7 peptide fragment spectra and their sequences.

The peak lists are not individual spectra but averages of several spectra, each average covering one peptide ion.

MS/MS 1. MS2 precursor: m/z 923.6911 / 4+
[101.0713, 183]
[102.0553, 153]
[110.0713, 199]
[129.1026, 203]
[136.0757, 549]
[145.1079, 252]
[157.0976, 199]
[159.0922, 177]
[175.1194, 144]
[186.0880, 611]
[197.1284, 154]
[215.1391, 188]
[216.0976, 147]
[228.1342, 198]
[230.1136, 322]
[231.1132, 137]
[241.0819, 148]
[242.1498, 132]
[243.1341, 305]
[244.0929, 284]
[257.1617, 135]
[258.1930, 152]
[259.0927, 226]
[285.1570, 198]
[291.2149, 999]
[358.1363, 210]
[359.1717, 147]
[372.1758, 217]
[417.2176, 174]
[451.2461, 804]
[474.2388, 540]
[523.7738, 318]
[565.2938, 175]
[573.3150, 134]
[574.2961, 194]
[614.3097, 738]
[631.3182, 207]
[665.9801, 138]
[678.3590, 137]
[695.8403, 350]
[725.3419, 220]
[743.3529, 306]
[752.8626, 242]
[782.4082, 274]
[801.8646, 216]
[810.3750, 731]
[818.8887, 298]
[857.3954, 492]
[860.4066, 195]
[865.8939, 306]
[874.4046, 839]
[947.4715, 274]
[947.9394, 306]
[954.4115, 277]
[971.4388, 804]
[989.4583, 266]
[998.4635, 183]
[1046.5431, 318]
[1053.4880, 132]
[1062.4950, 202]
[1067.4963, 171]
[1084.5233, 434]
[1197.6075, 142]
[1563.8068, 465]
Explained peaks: 291.2149 [y1 +K(itraq4)] | 451.2461 [y2 +C(cam)] | 614.3097 [y3 +Y] | 743.3529 [y4 +E] | 372.1758 [y4(2+)] | 857.3954 [y5 +N] | 971.4388 [y6 +N] | 1084.5233 [y7 +L] | 1197.6075 [y8 +L] | 258.1930 [b1 +(itraq4)-I] | 417.2176 [b6(2+)] | 947.4715 [b7 +N] | 474.2388 [b7(2+)] | 1046.5431 [b8 +V] | 523.7738 [b8(2+)] | 574.2961 [b9(2+) +T] | 631.3182 [b10(2+) +N] | 695.8403 [b11(2+) +E] | 752.8626 [b12(2+) +N] | 810.3750 [b13(2+) +D] | 874.4046 [b14(2+) +Q] | 947.9394 [b15(2+) +F] | 998.4635 [b16(2+) +T] | 1062.4950 [b17(2+) +Q] | 725.3419 [y4-18] | 954.4115 [y6-17] | 1067.4963 [y7-17] | 678.3590 [b5-18] | 565.2938 [b9-18(2+)] | 801.8646 [b13-17(2+)] | 865.8939 [b14-17(2+)] | 989.4583 [b16-18(2+)] | 1053.4880 [b17-18(2+)] | 215.1391 [int. LE-28] | 216.0976 [int. TN] | 228.1342 [int. LN] | 230.1136 [int. TQ] | 241.0819 [int. EE-18] | 242.1498 [int. QL] | 243.1341 [int. LE] | 244.0929 [int. NE] | 259.0927 [int. EE] | 358.1363 [int. NEN] | 101.0713 [imm(Q)] | 102.0553 [imm(E)] | 110.0713 [imm(H)] | 136.0757 [imm(Y)] | 145.1079 [intact tag]
Top hit: (itraq4)-IYSTSHNVTNENDQFTQLEELLNNEYC(cam)K(itraq4) (0.99)
PTMs: an iTRAQ 4-plex tag on the N-terminus, carbamidomethylation on C27 and an iTRAQ 4-plex tag on K28

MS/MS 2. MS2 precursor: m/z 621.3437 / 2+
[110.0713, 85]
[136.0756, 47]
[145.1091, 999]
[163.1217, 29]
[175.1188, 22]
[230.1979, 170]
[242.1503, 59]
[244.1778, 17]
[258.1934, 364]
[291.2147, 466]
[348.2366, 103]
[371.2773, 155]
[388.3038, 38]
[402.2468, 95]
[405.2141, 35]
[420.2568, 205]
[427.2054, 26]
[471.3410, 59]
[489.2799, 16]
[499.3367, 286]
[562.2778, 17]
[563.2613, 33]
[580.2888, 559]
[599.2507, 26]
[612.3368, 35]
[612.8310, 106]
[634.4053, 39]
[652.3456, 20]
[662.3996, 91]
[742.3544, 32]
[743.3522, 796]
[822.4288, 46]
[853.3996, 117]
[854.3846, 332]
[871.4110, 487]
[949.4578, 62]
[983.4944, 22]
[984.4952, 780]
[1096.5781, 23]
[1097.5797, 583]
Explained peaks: 291.2147 [y1 +K(itraq4)] | 420.2568 [y2 +E] | 580.2888 [y3 +C(cam)] | 743.3522 [y4 +Y] | 871.4110 [y5 +Q] | 984.4952 [y6 +I] | 258.1934 [b1 +(itraq4)-I] | 371.2773 [b2 +I] | 499.3367 [b3 +Q] | 662.3996 [b4 +Y] | 822.4288 [b5 +C(cam)] | 402.2468 [y2-18] | 562.2778 [y3-18] | 563.2613 [y3-17] | 853.3996 [y5-18] | 854.3846 [y5-17] | 427.2054 [y5-18(2+)] | 230.1979 [a1] | 471.3410 [a3] | 634.4053 [a4] | 612.3368 [prec-18(2+)] | 612.8310 [prec-17(2+)] | 242.1503 [int. IQ] | 405.2141 [int. IQY] | 136.0756 [imm(Y)] | 145.1091 [intact tag]
Top hit: (itraq4)-IIQYC(cam)EK(itraq4) (0.99)
PTMs: an iTRAQ 4-plex tag on the N-terminus, carbamidomethylation on C5 and an iTRAQ 4-plex tag on K7

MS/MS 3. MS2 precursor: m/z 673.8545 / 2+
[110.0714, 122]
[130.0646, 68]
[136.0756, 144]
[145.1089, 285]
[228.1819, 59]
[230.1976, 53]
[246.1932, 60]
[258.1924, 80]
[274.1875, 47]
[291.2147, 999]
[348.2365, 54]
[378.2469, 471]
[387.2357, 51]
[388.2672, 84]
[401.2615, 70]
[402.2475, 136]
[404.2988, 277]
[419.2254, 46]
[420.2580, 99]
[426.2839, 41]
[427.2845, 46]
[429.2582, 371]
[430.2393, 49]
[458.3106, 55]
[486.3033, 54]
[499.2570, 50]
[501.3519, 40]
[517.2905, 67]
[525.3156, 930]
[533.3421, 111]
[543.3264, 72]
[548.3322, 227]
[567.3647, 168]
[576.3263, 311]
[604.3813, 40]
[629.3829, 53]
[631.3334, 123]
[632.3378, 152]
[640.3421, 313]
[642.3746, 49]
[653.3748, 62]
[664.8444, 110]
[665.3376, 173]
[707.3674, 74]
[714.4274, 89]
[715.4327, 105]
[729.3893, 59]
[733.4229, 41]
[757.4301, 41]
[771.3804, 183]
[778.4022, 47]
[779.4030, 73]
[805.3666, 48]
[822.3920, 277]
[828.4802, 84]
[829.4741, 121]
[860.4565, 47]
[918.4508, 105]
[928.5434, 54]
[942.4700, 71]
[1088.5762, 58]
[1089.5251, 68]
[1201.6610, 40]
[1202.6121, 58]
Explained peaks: 291.2147 [y1 +K(itraq4)] | 378.2469 [y2 +S] | 525.3156 [y3 +F] | 640.3421 [y4 +D] | 771.3804 [y5 +M] | 918.4508 [y6 +F] | 1089.5251 [y8 +GN] | 258.1924 [b1 +(itraq4)-L] | 429.2582 [b3 +GN] | 576.3263 [b4 +F] | 707.3674 [b5 +M] | 822.3920 [b6 +D] | 274.1875 [y1-17] | 805.3666 [b6-17] | 230.1976 [a1] | 401.2615 [a3] | 548.3322 [a4] | 664.8444 [prec-18(2+)] | 665.3376 [prec-17(2+)] | 145.1089 [intact tag]
Top hit: (itraq4)-LGNFMDFSK(itraq4) (0.99)
PTMs: an iTRAQ 4-plex tag on the N-terminus and an iTRAQ 4-plex tag on K9

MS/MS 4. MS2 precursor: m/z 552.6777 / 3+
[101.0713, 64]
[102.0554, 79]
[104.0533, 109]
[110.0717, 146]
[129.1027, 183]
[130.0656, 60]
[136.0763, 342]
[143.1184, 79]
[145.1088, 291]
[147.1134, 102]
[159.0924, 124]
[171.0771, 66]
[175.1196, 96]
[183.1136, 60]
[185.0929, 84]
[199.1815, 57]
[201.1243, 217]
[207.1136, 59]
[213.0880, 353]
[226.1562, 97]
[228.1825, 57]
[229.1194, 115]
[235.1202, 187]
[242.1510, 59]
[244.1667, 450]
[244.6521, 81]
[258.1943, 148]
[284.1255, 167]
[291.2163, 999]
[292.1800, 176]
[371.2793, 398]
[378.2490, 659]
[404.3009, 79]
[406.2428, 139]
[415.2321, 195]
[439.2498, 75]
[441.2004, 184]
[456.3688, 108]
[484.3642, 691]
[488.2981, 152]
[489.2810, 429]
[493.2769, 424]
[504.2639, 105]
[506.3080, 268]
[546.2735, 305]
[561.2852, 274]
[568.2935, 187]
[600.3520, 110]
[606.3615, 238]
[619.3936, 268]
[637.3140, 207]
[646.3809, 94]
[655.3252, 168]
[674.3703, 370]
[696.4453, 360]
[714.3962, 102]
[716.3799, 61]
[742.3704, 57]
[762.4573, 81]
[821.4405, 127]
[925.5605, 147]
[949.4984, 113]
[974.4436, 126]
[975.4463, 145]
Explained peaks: 291.2163 [y1 +K(itraq4)] | 378.2490 [y2 +S] | 506.3080 [y3 +Q] | 619.3936 [y4 +L] | 258.1943 [b1 +(itraq4)-I] | 371.2793 [b2 +I] | 484.3642 [b3 +L] | 696.4453 [b5 +PD] | 488.2981 [y3-18] | 489.2810 [y3-17] | 244.6521 [y3-18(2+)] | 456.3688 [a3] | 441.2004 [int. PDID] | 101.0713 [imm(Q)] | 145.1088 [intact tag]
Top hit: (itraq4)-IILPDIDILQSK(itraq4) (0.99)
PTMs: an iTRAQ 4-plex tag on the N-terminus and an iTRAQ 4-plex tag on K12

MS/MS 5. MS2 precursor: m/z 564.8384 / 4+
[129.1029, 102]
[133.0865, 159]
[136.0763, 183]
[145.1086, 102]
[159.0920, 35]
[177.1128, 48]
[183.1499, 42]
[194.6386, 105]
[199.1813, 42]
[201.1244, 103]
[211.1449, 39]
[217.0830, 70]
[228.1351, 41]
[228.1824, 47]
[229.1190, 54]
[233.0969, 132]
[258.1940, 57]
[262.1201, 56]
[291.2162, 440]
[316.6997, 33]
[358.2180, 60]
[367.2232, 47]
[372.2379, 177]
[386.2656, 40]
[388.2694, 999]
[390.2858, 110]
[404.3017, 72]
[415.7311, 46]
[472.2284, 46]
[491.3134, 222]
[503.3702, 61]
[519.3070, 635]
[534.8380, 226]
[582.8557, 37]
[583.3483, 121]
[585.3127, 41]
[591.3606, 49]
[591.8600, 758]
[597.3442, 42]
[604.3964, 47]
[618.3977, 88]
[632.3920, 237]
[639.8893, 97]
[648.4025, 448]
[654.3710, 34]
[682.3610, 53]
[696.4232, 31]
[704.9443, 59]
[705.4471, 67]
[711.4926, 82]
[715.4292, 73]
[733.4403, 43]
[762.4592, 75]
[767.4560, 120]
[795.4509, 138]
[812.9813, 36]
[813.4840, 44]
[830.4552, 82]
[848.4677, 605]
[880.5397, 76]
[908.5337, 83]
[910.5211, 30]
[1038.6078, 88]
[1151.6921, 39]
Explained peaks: 291.2162 [y1 +K(itraq4)] | 388.2694 [y2 +P] | 194.6386 [y2(2+)] | 711.4926 [y5 +PLI] | 534.8380 [y8(2+) +SNR] | 591.8600 [y9(2+) +N] | 648.4025 [y10(2+) +L] | 704.9443 [y11(2+) +I] | 762.4592 [y12(2+) +D] | 812.9813 [y13(2+) +T] | 258.1940 [b1 +(itraq4)-I] | 372.2379 [b2 +N] | 519.3070 [b3 +F] | 632.3920 [b4 +L] | 733.4403 [b5 +T] | 848.4677 [b6 +D] | 582.8557 [y9-18(2+)] | 583.3483 [y9-17(2+)] | 639.8893 [y10-17(2+)] | 715.4292 [b5-18] | 830.4552 [b6-18] | 604.3964 [a4] | 705.4471 [a5] | 183.1499 [int. PL-28] | 201.1244 [int. DI-28] | 211.1449 [int. PL] | 217.0830 [int. TD] | 228.1351 [int. LN] | 229.1190 [int. DI] | 262.1201 [int. NF] | 472.2284 [int. NSNR] | 145.1086 [intact tag] | 813.4840 [y13(2+)+i]
Top hit: (itraq4)-INFLTDILNSNRPLIPK(itraq4) (0.99)
PTMs: an iTRAQ 4-plex tag on the N-terminus and an iTRAQ 4-plex tag on K17

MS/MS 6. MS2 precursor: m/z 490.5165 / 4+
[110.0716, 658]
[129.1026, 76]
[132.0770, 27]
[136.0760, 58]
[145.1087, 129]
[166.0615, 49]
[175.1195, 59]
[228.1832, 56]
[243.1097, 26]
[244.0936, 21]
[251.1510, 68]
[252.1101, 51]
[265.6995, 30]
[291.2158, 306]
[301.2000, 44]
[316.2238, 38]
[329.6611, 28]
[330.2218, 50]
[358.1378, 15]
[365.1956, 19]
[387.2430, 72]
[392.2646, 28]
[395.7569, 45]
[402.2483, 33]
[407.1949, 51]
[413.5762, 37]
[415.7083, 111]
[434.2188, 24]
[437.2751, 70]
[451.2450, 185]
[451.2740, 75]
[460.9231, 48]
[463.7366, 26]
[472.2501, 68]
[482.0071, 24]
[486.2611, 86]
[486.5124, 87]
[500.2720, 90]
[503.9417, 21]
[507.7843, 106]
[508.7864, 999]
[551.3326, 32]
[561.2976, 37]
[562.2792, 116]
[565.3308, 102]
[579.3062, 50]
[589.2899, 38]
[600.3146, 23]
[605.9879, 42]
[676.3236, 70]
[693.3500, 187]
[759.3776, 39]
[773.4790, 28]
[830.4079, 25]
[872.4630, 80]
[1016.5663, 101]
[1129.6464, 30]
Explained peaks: 291.2158 [y1 +K(itraq4)] | 451.2450 [y2 +C(cam)] | 579.3062 [y3 +Q] | 693.3500 [y4 +N] | 830.4079 [y5 +H] | 415.7083 [y5(2+)] | 472.2501 [y6(2+) +I] | 265.6995 [b2(2+) +(itraq4)-LK(itraq4)] | 330.2218 [b3(2+) +E] | 773.4790 [b4 +N] | 387.2430 [b4(2+)] | 451.2740 [b5(2+) +Q] | 1016.5663 [b6 +D] | 508.7864 [b6(2+)] | 1129.6464 [b7 +I] | 565.3308 [b7(2+)] | 460.9231 [b9(3+) +HN] | 561.2976 [y3-18] | 562.2792 [y3-17] | 676.3236 [y4-17] | 407.1949 [y5-17(2+)] | 463.7366 [y6-17(2+)] | 500.2720 [b6-17(2+)] | 486.2611 [prec-17(4+)] | 243.1097 [int. NQ] | 244.0936 [int. EN] | 251.1510 [int. IH] | 252.1101 [int. HN] | 358.1378 [int. NQD] | 365.1956 [int. IHN] | 402.2483 [int. K(itraq4)E] | 110.0716 [imm(H)] | 145.1087 [intact tag] | 486.5124 [prec-17(4+)+i]
Top hit: (itraq4)-LK(itraq4)ENQDIHNQC(cam)K(itraq4) (0.99)
PTMs: an iTRAQ 4-plex tag on the N-terminus, an iTRAQ 4-plex tag on K2, carbamidomethylation on C11 and an iTRAQ 4-plex tag on K12

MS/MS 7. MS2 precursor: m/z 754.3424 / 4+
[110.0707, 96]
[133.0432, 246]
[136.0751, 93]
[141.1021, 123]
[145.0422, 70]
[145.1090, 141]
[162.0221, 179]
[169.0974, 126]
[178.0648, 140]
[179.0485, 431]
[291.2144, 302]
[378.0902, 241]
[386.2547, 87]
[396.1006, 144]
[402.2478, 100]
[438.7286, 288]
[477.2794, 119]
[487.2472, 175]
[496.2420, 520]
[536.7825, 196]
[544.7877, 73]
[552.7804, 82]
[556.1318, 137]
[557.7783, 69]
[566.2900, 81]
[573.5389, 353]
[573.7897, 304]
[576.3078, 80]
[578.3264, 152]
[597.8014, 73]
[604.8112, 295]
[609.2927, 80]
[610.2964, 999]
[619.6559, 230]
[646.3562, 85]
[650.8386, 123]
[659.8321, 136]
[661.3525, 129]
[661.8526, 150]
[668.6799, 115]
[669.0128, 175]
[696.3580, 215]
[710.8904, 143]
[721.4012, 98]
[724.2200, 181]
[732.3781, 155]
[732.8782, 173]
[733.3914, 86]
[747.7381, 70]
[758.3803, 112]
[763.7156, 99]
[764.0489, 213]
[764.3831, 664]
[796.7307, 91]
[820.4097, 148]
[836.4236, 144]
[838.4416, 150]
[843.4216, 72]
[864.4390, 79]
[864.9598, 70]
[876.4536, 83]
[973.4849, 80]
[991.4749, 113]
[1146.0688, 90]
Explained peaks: 179.0485 [y1 +C(cam)] | 396.1006 [y3 +C(cam)G] | 556.1318 [y4 +C(cam)] | 724.2200 [y6 +PA] | 876.4536 [b5] | 438.7286 [b5(2+)] | 991.4749 [b6 +D] | 496.2420 [b6(2+)] | 552.7804 [b7(2+) +L] | 610.2964 [b8(2+) +D] | 659.8321 [b9(2+) +V] | 619.6559 [b12(3+) +HK(itraq4)E] | 668.6799 [b13(3+) +F] | 1146.0688 [b16(2+) +TAD] | 764.3831 [b16(3+)] | 796.7307 [b17(3+) +P] | 820.4097 [b18(3+) +A] | 378.0902 [y3-18] | 646.3562 [b3-18] | 141.1021 [int. PA-28] | 169.0974 [int. PA] | 402.2478 [int. K(itraq4)E] | 110.0707 [imm(H)] | 133.0432 [imm(C(cam))] | 145.1090 [intact tag] | 669.0128 [b13(3+)+i]
Top hit: (itraq4)-K(itraq4)C(cam)SPDDLDVHK(itraq4)EFTADPAC(cam)C(cam)GC(cam) (0.99)
PTMs: an iTRAQ 4-plex tag on the N-terminus, an iTRAQ 4-plex tag on K1, carbamidomethylation on C2, an iTRAQ 4-plex tag on K11, carbamidomethylation on C19, carbamidomethylation on C20 and carbamidomethylation on C22

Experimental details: Derived from Plasmodium falciparum. Fragmented by HCD.